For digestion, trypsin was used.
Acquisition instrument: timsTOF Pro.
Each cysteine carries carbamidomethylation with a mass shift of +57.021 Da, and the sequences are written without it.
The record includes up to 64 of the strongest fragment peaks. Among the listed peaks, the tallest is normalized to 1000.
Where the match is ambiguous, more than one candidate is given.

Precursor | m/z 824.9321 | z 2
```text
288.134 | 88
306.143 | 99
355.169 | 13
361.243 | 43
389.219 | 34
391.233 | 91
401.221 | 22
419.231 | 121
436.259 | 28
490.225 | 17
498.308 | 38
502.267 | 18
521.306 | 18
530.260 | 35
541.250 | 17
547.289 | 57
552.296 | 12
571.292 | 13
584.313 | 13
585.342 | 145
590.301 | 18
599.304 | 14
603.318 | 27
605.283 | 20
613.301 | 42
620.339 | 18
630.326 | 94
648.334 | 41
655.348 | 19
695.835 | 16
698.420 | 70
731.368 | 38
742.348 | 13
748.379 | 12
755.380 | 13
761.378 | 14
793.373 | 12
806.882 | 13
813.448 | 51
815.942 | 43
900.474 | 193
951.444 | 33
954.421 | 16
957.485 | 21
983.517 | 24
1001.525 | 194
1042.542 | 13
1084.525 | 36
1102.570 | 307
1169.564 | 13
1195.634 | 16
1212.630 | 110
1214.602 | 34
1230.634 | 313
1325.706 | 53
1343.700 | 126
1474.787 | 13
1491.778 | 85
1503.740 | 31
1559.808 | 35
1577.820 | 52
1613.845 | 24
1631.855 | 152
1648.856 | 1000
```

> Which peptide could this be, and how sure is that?
- ASFLQTTSDISHTIK: 99%

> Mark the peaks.
b3-H2O	288.134
b3	306.143
y3	361.243
FLQ internal	389.219
a4	391.233
b4-H2O	401.221
b4	419.231
y4	498.308
b5-NH3	530.260
b5	547.289
y5	585.342
a6	620.339
b6-H2O	630.326
b6	648.334
y6	698.420
b7-H2O	731.368
y7	813.448
y8	900.474
b9	951.444
y9-H2O	983.517
y9	1001.525
y10	1102.570
y11-H2O	1212.630
y11	1230.634
y12-H2O	1325.706
y12	1343.700
y14-H2O	1559.808
y14	1577.820
prec	1648.856